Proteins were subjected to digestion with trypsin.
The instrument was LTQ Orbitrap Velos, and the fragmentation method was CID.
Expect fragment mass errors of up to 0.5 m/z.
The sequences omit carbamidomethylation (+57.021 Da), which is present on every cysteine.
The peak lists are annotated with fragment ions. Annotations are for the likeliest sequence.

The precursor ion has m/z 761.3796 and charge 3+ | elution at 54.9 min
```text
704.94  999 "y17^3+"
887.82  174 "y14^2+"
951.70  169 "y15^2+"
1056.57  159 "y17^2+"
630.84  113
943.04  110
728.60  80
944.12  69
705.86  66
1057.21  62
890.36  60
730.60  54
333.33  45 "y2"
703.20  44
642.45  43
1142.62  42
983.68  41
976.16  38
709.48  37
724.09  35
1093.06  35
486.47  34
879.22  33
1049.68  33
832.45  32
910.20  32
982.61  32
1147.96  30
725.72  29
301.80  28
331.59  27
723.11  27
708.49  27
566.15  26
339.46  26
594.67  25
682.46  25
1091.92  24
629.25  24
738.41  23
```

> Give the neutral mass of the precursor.
Mass (neutral) 2281.117 Da, computed as (m/z − 1.00728) × 3.

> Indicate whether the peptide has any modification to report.
The answer is no.

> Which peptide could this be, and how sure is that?
VAPIQGFSAKWDYDKNEWK (99%)

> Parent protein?
Cytochrome c oxidase subunit 4 (COX4I1, A0A5G2QPD2), residues 184 to 202.

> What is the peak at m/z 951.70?
That's y15^2+ at m/z 951.70, in other words the last 15 residues (QGFSAKWDYDKNEWK), charge 2+.

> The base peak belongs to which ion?
Assignment for m/z 704.94: y17^3+, i.e. the last 17 residues (PIQGFSAKWDYDKNEWK), charge 3+.

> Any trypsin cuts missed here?
2 missed, following K10 and K15.